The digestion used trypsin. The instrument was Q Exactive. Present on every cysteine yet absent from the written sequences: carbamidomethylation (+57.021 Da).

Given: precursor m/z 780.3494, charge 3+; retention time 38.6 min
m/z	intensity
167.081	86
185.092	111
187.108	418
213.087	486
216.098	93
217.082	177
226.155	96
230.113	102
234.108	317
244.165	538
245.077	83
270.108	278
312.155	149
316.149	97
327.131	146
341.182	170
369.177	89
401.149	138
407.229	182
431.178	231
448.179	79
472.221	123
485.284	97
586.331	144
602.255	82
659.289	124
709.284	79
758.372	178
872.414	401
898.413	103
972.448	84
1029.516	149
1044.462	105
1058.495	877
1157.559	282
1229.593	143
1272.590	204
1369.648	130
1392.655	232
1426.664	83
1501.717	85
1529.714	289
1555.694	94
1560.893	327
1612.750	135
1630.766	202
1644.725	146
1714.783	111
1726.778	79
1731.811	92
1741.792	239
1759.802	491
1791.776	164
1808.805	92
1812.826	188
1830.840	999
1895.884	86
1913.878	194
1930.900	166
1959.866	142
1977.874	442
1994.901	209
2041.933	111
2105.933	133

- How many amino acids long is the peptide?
  20 amino acid residues.

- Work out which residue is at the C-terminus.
  N (asparagine).

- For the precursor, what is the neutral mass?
  2338.026 Da, calculated as (m/z − 1.00728) × 3.

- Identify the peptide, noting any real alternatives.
  SVEDLDKELEAYHTEAM[Oxidation]QTN - 0.99

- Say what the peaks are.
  {"187.108": "b2", "216.098": "y2-H2O", "217.082": "y2-NH3", "230.113": "internal QT", "234.108": "y2", "245.077": "internal ED", "316.149": "b3", "431.178": "b4", "659.289": "b6", "709.284": "y6", "898.413": "b8-H2O", "1029.516": "b9", "1044.462": "b18-H2O^2", "1229.593": "b11", "1392.655": "b12", "1501.717": "a13", "1529.714": "b13", "1612.750": "b14-H2O", "1630.766": "b14", "1731.811": "a15", "1741.792": "b15-H2O", "1759.802": "b15", "1812.826": "b16-H2O", "1830.840": "b16", "1913.878": "b17-CH4SO", "1959.866": "b17-H2O", "1977.874": "b17", "2041.933": "b18-CH4SO", "2105.933": "b18"}
Further peaks fit a co-eluting peptide: MGPDVWNSTYYPK, charge 2, m/z 779.36; its peaks: y2 244.165, b4 401.149, y3 407.229, y6 758.372, y7 872.414, y8 1058.495, y9 1157.559, y10 1272.590, y11 1369.648, y12 1426.664